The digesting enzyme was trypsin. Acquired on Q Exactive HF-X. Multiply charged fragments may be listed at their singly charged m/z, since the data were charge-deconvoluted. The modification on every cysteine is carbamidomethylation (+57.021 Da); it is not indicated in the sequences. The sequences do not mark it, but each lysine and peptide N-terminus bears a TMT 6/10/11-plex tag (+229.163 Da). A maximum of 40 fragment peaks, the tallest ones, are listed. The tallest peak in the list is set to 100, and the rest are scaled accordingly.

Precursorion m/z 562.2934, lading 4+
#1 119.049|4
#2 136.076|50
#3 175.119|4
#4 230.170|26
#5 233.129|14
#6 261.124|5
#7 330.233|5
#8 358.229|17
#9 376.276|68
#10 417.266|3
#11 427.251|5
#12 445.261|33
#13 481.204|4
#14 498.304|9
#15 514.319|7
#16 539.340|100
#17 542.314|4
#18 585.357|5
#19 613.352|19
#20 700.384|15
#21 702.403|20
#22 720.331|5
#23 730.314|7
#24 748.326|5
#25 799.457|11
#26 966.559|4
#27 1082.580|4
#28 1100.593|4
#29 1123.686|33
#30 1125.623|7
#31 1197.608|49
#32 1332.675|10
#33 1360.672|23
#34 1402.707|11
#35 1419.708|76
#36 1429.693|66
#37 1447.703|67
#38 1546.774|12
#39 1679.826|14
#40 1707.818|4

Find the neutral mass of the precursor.
2245.144 Da, the result of (m/z minus 1.00728) times 4.

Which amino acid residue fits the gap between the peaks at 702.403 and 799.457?
The difference is 97.054, which corresponds to proline (P), residue mass 97.053.

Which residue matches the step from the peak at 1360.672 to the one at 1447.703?
They sit 87.031 apart, and that matches serine (S) (residue mass 87.032).

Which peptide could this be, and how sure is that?
QSPASPERDYSPYYK - high, 99%

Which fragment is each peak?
[(136.076, "imm. Y"), (230.170, "tag ion"), (233.129, "internal PY-28"), (261.124, "internal PY"), (330.233, "a1"), (358.229, "b1"), (376.276, "y1"), (417.266, "a2"), (427.251, "b2-18"), (445.261, "b2"), (514.319, "a3"), (539.340, "y2"), (542.314, "b3"), (585.357, "a4"), (613.352, "b4"), (700.384, "b5"), (702.403, "y3"), (748.326, "internal PERDYS"), (799.457, "y4"), (1082.580, "b8"), (1197.608, "b9"), (1332.675, "a10"), (1360.672, "b10"), (1419.708, "a11"), (1429.693, "b11-18"), (1447.703, "b11"), (1546.774, "y10"), (1679.826, "a13"), (1707.818, "b13")]

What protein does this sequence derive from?
Keratin, type I cytoskeletal 13 (KRT13, P13646), residues 143 to 157.

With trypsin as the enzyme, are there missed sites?
Missed cleavages: 1; C-terminal to R8.

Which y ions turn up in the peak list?
y1, y2, y3, y4 and y10.

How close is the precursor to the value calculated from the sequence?
Using the theoretical m/z of 562.2928, one obtains an error of +1.1 ppm.